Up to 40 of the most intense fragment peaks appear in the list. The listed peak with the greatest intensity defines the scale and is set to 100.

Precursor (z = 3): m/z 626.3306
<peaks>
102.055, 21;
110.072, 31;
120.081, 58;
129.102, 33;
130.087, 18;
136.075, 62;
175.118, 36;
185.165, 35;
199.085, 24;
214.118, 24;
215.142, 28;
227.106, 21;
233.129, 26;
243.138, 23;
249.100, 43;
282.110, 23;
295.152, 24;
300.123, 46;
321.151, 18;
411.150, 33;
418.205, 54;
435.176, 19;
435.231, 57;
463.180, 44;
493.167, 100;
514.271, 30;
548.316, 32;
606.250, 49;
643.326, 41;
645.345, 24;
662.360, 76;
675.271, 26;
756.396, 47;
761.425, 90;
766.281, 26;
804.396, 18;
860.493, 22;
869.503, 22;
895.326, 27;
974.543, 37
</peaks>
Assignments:
175.118: y1
435.231: y3
548.316: y4
662.360: y5
761.425: y6
860.493: y7
974.543: y8
321.151: y2-NH3
418.205: y3-NH3
185.165: a2
463.180: internal PSDY
102.055: immonium E
136.075: immonium Y
ID: VIEPSDYVNVVNLPYR
Posterior probability: 0.90
Alternatives: nothing close
Mods: none; Monoisotopic mass: 1875.9731 Da; Precursor error: -1.6 ppm; Matched intensity: 40%; Bond coverage: 7 of 15; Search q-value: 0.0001; Source protein: Serine protease 58 (PRSS58, A0A5F9CUV0); Location: 110-125; Measured neutral mass: 1875.970 Da

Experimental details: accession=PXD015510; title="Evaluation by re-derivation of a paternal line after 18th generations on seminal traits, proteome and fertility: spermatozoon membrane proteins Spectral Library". Source organism: Oryctolagus cuniculus cuniculus. Enzymatic digestion was performed using trypsin. Data acquired on TripleTOF 5600.